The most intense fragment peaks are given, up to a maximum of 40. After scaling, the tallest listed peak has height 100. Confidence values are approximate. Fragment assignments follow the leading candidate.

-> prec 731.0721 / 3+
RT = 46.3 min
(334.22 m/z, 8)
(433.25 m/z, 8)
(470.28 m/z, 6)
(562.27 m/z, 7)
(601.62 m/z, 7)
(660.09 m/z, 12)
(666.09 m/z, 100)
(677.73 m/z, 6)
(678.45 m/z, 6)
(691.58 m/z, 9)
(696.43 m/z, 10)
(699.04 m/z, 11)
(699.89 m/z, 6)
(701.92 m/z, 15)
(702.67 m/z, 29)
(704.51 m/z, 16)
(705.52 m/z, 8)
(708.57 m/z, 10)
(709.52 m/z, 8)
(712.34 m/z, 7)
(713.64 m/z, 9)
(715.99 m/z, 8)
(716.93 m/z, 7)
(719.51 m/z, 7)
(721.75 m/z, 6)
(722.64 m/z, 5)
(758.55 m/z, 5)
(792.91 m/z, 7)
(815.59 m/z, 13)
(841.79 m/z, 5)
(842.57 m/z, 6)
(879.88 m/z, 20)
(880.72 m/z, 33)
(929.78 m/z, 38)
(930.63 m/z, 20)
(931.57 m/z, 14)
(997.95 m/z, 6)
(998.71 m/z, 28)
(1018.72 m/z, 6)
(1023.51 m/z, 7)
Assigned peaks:
mz,ion
708.57,y13²⁺
815.59,y15²⁺ +TL
879.88,y16²⁺ +E
929.78,y17²⁺ +V
997.95,y18²⁺ +H
666.09,y18³⁺
699.04,y19³⁺ +V
334.22,b3 +PVH
433.25,b4 +V
562.27,b5 +E
758.55,b7-H2O
Best candidate: PVHVETLTTASPQDRLDLAK [90%]
Elemental formula: C95H159N27O32 | Order not fixed by the main ion series: T6-L7, T8-K20

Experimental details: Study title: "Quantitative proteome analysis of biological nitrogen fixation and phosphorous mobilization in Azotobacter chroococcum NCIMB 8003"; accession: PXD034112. Conditions of this sample: organism: Azotobacter chroococcum; strain: NCIMB 8003; material: cells. The proteins underwent trypsin digestion. Acquisition: CID on Orbitrap Fusion. Expect fragment mass errors of up to 0.5 m/z.